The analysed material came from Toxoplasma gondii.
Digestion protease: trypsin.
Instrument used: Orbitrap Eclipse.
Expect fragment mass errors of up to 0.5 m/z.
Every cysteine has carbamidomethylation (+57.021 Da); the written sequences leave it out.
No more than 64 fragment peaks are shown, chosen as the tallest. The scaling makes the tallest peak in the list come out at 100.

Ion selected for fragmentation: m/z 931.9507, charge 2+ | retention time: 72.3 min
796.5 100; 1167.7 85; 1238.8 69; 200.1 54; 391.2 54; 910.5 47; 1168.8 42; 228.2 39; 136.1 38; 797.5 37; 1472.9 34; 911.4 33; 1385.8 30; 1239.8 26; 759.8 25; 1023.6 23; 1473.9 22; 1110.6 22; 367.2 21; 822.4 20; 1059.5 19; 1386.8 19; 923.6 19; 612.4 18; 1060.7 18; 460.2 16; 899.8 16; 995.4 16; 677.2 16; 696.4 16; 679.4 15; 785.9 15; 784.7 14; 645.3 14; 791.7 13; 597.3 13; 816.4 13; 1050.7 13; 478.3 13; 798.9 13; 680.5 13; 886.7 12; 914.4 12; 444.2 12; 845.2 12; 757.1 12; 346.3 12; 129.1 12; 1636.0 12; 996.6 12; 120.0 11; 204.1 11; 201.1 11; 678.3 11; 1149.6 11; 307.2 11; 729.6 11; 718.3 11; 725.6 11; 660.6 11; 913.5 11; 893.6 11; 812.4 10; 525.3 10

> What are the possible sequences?
NLYSFAGSLNPSSSAYGK
Confidence in the match: confident, 99%
Next best: none in contention

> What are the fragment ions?
796.5 (y8) | 1167.7 (y12) | 1238.8 (y13) | 200.1 (a2) | 391.2 (b3) | 910.5 (y9) | 1168.8 (y12 isotope) | 228.2 (b2) | 136.1 (immonium Y) | 797.5 (y8 isotope) | 1472.9 (y15) | 911.4 (y9 isotope) | 1385.8 (y14) | 1239.8 (y13 isotope) | 1023.6 (y10) | 1473.9 (y15 isotope) | 1110.6 (y11) | 367.2 (y3) | 822.4 (b8-H2O) | 1386.8 (y14 isotope) | 612.4 (y6) | 460.2 (b4-H2O) | 696.4 (b6) | 679.4 (b6-NH3) | 597.3 (a5) | 1050.7 (b10-NH3) | 478.3 (b4) | 1636.0 (y16) | 120.0 (immonium F) | 204.1 (y2) | 1149.6 (y12-H2O) | 893.6 (y9-NH3) | 812.4 (a8) | 525.3 (y5)

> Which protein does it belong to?
Syntaxin 5, putative (TGME49_226600, A0A125YTW0), residues 152 to 169.